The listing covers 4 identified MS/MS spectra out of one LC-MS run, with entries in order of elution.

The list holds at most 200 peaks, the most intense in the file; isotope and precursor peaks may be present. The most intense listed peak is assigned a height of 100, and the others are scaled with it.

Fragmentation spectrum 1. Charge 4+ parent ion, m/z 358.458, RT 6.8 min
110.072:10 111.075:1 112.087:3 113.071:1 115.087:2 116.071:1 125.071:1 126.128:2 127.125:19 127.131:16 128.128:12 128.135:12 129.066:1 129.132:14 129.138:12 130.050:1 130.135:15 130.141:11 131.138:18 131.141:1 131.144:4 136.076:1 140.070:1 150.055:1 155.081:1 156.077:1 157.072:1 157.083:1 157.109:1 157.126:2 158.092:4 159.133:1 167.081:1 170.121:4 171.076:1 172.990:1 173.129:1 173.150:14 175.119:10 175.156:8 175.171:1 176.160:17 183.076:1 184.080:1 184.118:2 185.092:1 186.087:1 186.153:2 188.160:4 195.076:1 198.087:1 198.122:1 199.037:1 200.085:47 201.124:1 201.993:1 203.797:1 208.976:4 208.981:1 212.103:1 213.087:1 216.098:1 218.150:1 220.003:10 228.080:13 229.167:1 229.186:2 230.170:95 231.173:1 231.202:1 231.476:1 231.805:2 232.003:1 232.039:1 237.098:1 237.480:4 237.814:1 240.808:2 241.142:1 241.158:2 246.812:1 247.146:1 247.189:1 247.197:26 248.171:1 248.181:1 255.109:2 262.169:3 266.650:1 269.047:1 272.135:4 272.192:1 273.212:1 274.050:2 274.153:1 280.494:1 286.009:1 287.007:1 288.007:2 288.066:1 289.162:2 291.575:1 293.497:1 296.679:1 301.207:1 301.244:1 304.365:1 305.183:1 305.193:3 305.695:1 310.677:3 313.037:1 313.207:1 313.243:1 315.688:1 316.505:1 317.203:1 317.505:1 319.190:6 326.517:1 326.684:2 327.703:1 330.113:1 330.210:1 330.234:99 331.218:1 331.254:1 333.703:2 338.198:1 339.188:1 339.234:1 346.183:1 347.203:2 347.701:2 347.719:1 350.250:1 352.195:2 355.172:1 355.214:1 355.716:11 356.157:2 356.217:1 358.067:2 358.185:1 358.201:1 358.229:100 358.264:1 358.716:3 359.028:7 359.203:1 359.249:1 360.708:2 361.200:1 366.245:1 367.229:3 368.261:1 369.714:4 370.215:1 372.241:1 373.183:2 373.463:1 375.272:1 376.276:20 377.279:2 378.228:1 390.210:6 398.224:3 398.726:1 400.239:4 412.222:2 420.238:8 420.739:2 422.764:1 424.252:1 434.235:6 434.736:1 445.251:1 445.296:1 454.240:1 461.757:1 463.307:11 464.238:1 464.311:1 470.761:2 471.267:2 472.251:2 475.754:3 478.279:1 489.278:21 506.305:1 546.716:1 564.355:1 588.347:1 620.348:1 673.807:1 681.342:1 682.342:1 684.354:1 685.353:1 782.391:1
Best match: (+229.16)-HRNTETSK(+229.16), 90%
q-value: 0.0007 | Species: Homo sapiens
Matched peaks:
whole tag 230.17
y1 376.28
reporter 127.13
reporter 131.14
reporter 127.13
reporter 130.14
reporter 129.13
reporter 129.14
reporter 128.13
reporter 128.14
reporter 130.14
y2 463.31
immonium H 110.07
b3 2+ 319.19
b5 2+ 434.24
reporter 131.14
b4 2+ 369.71
b2 2+ 262.17
b3-NH3 2+ 310.68
b1 367.23
b6-H2O 2+ 475.75
immonium R-NH3 112.09
b4-H2O 2+ 360.71
y1 13C 377.28
b1 2+ 184.12
reporter 126.13
y4 2+ 347.20
whole tag 13C 231.17
b2-NH3 506.31
immonium H 13C 111.08
reporter 131.14
y2 13C 464.31
b5 2+ 13C 434.74
y3 564.36
a1 339.23
b4 2+ 13C 370.22
y1-H2O 358.26
b3-NH3 620.35
y4-H2O 2+ 338.20
y2-H2O 445.30
b4-NH3 2+ 361.20
b4 3+ 246.81

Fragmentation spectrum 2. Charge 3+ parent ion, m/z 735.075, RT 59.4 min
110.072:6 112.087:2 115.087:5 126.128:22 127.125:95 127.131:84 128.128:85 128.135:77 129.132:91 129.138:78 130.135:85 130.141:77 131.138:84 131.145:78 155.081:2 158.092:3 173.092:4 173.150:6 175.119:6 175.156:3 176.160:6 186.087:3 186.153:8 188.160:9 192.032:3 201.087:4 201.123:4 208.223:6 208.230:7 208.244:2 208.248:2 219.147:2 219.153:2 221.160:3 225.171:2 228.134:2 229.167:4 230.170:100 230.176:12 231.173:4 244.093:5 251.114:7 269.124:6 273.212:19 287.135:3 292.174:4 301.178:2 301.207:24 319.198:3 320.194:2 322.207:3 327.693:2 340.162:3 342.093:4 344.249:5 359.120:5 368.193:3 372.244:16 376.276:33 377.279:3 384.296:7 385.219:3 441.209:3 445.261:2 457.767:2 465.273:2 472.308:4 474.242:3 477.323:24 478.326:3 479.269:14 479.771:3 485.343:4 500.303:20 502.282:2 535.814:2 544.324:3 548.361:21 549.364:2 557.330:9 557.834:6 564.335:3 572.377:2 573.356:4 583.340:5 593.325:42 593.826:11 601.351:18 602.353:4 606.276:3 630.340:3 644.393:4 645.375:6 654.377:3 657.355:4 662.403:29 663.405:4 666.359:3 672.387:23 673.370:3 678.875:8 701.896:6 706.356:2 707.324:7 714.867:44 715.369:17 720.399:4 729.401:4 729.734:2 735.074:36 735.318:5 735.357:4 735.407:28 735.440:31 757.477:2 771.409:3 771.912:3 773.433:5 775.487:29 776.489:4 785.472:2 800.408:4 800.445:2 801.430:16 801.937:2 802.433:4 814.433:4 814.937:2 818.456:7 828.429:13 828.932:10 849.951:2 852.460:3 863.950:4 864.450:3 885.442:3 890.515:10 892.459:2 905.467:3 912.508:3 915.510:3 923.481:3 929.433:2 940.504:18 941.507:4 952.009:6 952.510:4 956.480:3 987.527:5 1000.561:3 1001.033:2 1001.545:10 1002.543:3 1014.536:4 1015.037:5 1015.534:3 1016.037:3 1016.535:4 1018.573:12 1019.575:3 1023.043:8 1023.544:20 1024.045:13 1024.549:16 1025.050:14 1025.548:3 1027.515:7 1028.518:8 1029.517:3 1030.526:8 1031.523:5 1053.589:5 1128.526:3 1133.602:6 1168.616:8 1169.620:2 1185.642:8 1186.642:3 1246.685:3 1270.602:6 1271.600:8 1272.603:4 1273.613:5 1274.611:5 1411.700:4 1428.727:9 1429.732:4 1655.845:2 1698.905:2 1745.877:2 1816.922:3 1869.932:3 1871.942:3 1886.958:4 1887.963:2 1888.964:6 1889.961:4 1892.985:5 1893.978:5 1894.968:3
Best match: (+229.16)-AAQTAERLDQDINATK(+229.16), 99%
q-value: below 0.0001 | Species: Homo sapiens
Matched peaks:
whole tag 230.17
reporter 127.13
reporter 129.13
reporter 128.13
reporter 130.14
reporter 131.14
reporter 127.13
reporter 131.15
reporter 129.14
reporter 130.14
reporter 128.14
b11 2+ 714.87
b9 2+ 593.33
precursor 3+ 735.07
y1 376.28
y4 662.40
y5 775.49
precursor 3+ 13C 735.41
b1 301.21
y2 477.32
b5 672.39
reporter 126.13
y3 548.36
b3 500.30
a1 273.21
b7-NH3 940.50
b4 601.35
b11 2+ 13C 715.37
b2 372.24
b6 801.43
b7 2+ 479.27
b13 2+ 828.43
y7 1018.57
b9 2+ 13C 593.83
y7-NH3 1001.55
b13 2+ 13C 828.93
y6 890.52
b11 1428.73
b9 1185.64
b9-NH3 1168.62
y15 2+ 952.01
y4-NH3 645.38
int. NAT-H2O 269.12
y10 2+ 701.90
y8 1133.60
a2 344.25
a6 773.43
int. DQ 244.09
int. DQD 359.12
b4-H2O 583.34
b8-NH3 1053.59
y5 13C 776.49
b14 2+ 863.95
b11 13C 1429.73
b11-NH3 1411.70
b10 2+ 657.36
b7-NH3 13C 941.51
a3 472.31
int. TA 173.09
b6 13C 802.43
a4 573.36
y15 2+ 13C 952.51
y4-H2O 644.39
b4 13C 602.35
int. AE 201.09
precursor-NH3 3+ 729.40
whole tag 13C 231.17
y4 13C 663.41
y2 13C 478.33
int. NA-CO 158.09
y13 2+ 852.46
b12 2+ 771.41
b7 2+ 13C 479.77
y1 13C 377.28
y7-NH3 13C 1002.54
y7-H2O 1000.56
b12 2+ 13C 771.91
b5-H2O 654.38
int. RLD 385.22
int. NA 186.09
y7 13C 1019.58
b9 13C 1186.64
y9 1246.69
b15-H2O 2+ 905.47
b14 2+ 13C 864.45
int. NAT 287.14
int. IN 228.13
immonium R-NH3 112.09
b11-NH3 2+ 706.36
b13 1655.85
int. TA-H2O 155.08
y3 13C 549.36
y5-H2O 757.48
b8 2+ 535.81
precursor-NH3 3+ 13C 729.73
b9-NH3 13C 1169.62

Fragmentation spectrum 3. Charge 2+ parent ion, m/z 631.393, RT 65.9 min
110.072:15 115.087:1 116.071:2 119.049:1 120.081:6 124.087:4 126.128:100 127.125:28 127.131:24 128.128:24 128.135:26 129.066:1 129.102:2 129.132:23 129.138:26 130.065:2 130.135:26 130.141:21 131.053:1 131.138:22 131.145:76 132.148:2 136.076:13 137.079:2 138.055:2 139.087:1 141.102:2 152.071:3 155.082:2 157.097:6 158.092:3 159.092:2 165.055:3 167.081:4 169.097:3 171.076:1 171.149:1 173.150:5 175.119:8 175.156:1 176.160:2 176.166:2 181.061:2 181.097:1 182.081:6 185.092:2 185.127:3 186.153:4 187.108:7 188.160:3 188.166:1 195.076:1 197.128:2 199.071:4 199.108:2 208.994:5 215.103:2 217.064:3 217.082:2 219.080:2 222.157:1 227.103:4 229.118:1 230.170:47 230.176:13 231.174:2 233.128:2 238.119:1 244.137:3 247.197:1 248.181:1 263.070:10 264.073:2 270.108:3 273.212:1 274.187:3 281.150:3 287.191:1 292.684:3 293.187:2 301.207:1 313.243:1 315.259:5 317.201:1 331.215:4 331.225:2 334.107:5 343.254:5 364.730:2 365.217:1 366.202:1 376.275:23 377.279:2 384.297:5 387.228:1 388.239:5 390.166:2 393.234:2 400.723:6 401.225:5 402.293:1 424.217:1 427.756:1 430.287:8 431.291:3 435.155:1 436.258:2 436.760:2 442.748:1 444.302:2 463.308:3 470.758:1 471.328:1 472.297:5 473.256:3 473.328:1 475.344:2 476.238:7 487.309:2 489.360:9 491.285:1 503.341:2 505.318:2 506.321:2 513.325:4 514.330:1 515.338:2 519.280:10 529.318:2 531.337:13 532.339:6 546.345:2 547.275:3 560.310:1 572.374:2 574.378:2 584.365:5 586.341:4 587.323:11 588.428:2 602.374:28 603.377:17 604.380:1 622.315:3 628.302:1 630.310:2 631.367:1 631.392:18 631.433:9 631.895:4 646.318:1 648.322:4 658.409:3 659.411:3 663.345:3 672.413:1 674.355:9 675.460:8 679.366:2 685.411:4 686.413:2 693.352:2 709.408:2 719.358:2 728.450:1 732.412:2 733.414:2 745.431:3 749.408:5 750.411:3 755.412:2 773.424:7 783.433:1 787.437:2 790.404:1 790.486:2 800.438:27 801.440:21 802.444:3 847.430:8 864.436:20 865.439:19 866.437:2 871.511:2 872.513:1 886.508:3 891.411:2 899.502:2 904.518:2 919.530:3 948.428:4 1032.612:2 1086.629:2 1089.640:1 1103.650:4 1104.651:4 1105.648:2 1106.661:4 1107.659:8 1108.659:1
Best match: (+229.16)-LEDSVLK(+229.16), 99%
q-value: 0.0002 | Species: Homo sapiens
Matched peaks:
reporter 126.13
reporter 131.15
whole tag 230.17
reporter 127.13
reporter 128.14
reporter 129.14
reporter 130.14
reporter 128.13
reporter 127.13
y1 376.28
reporter 129.13
reporter 131.14
reporter 130.14
precursor 2+ 631.39
b3 587.32
b4 674.36
y2 489.36
y4 675.46
b5 773.42
b1 343.25
a1 315.26
b2 472.30
precursor 2+ 13C 631.90
a5 745.43
b6 886.51
y6 919.53
y1 13C 377.28
whole tag 13C 231.17
y5 790.49
a2 444.30
reporter 13C 132.15
b5-H2O 755.41
y3 588.43

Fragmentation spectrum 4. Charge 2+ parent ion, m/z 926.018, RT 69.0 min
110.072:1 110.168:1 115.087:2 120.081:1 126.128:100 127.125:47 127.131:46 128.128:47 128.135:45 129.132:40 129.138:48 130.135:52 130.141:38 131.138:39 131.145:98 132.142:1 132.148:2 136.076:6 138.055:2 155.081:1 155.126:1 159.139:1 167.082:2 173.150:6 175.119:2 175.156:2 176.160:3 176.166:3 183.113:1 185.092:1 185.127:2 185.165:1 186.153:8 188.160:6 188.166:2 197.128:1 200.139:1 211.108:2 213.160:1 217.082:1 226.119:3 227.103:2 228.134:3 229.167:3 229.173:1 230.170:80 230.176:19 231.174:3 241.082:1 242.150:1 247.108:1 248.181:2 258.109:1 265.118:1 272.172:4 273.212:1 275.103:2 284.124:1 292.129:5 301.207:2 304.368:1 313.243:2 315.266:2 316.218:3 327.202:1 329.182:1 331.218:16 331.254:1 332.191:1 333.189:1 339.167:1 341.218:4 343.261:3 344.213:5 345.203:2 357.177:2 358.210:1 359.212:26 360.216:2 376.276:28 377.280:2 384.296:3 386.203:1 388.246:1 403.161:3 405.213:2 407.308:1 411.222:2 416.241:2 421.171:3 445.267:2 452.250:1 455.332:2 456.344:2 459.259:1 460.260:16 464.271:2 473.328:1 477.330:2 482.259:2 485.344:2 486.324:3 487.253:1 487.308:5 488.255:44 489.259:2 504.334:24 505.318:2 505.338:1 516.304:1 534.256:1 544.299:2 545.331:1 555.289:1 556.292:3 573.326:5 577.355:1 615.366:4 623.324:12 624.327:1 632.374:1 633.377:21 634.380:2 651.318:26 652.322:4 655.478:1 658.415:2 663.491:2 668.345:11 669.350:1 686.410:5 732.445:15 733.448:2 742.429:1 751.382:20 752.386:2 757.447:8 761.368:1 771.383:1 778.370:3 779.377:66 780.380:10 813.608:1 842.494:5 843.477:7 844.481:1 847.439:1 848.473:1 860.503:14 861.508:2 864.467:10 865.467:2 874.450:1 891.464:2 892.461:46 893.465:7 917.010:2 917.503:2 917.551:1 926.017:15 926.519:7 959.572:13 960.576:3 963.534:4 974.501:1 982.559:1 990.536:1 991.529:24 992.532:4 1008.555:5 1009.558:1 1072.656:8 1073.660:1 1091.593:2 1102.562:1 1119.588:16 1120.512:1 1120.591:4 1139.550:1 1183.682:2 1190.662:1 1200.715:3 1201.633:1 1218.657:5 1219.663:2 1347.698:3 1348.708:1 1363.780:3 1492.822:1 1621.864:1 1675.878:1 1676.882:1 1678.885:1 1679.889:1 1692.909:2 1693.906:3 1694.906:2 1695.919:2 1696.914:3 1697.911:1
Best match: (+229.16)-EEYQLVQVEQK(+229.16), 99%
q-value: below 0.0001 | Species: Homo sapiens
Matched peaks:
reporter 126.13
reporter 131.15
whole tag 230.17
b4 779.38
reporter 130.14
reporter 129.14
reporter 128.13
reporter 127.13
reporter 127.13
b5 892.46
reporter 128.14
b2 488.26
reporter 129.13
reporter 131.14
reporter 130.14
y1 376.28
b3 651.32
b1 359.21
b6 991.53
y2 504.33
y3 633.38
a4 751.38
b7 1119.59
a2 460.26
a1 331.22
y4 732.45
precursor 2+ 926.02
y5 860.50
y6 959.57
a3 623.32
b4 13C 780.38
a5 864.47
y7 1072.66
precursor 2+ 13C 926.52
b5 13C 893.47
y5-NH3 843.48
immonium Y 136.08
y2-NH3 487.31
int. YQ 292.13
b8 1218.66
y5-H2O 842.49
y3-H2O 615.37
b6 13C 992.53
a6 963.53
b7 13C 1120.59
b3 13C 652.32
int. QLV 341.22
int. VQ 228.13
b9 1347.70
y2-H2O 486.32
int. EYQ 421.17
y9 1363.78
y6 13C 960.58
y8 1200.72
int. EYQ-H2O 403.16
whole tag 13C 231.17
reporter 13C 132.15
y4 13C 733.45
a4 13C 752.39
a7 1091.59
a5 13C 865.47
b2 13C 489.26
y3 13C 634.38
int. YQL 405.21
y1 13C 377.28
y8-NH3 1183.68
y5 13C 861.51
precursor-H2O 2+ 917.01
b8 13C 1219.66
b1 13C 360.22
int. QVE 357.18
int. EYQL 534.26
y2 13C 505.34
y10 1492.82
b5-H2O 874.45
b4-H2O 761.37
b9 13C 1348.71
int. VQ-CO 200.14
y5-NH3 13C 844.48
int. QL 242.15
b7-NH3 1102.56
a8 1190.66
y7 13C 1073.66
a3 13C 624.33
int. LV 213.16
reporter 13C 132.14
int. QVE-H2O 339.17
int. LV-CO 185.17
b6-NH3 974.50
int. EQ 258.11
int. VQV 327.20
b8-NH3 1201.63
Probably mixed in: (+229.16)-NPDSQYGELIEK(+229.16)/2 at m/z 926.00, with y2 505.32, b3 556.29, b5 771.38, y6 917.55, b8 1120.51

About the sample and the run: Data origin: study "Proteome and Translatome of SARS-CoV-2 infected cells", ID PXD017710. Source organism: Homo sapiens. Experimental condition: run type: fraction series; material: cells; fraction: 3. Cleavage enzyme: trypsin. How were the spectra acquired? On Q Exactive HF, using HCD.